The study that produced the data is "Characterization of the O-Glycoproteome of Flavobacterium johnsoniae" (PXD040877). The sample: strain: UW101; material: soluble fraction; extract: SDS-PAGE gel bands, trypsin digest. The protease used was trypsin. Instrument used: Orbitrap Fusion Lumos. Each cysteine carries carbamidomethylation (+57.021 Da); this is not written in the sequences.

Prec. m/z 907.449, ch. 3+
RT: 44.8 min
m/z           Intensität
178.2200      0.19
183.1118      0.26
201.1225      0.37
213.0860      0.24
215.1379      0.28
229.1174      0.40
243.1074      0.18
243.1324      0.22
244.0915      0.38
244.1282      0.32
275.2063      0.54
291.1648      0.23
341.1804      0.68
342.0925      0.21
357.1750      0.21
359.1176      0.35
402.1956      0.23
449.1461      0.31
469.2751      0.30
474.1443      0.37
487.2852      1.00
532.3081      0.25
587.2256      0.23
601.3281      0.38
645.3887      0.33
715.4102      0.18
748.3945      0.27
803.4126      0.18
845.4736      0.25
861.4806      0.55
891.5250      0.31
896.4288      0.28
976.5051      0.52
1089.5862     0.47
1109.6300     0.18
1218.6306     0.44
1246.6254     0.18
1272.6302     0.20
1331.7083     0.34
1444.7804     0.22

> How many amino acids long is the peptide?
The peptide is 22 residues long.

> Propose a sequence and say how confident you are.
IDQDDIM[+15.9949]WDKLLELDLFNPDKK (99%)

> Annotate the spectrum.
201.1225 a2
213.0860 int PD
215.1379 int LE-CO
229.1174 b2
243.1324 int LE
244.0915 int DQ
244.1282 int DK
275.2063 y2
341.1804 int PDK
357.1750 b3
359.1176 int DQD
449.1461 int M[+15.9949]WD
469.2751 y4-H2O
474.1443 int DQDD
487.2852 y4
587.2256 b5
601.3281 y5
748.3945 y6
861.4806 y7
976.5051 y8
1089.5862 y9
1218.6306 y10
1246.6254 y20++
1331.7083 y11
Likely interfering peptide: IKEDFVLTANDLINNQFVLLQSGK, charge 3, m/z 907.15; its peaks: y3 291.1648, y5 532.3081, y6 645.3887, b7 845.4736, y8 891.5250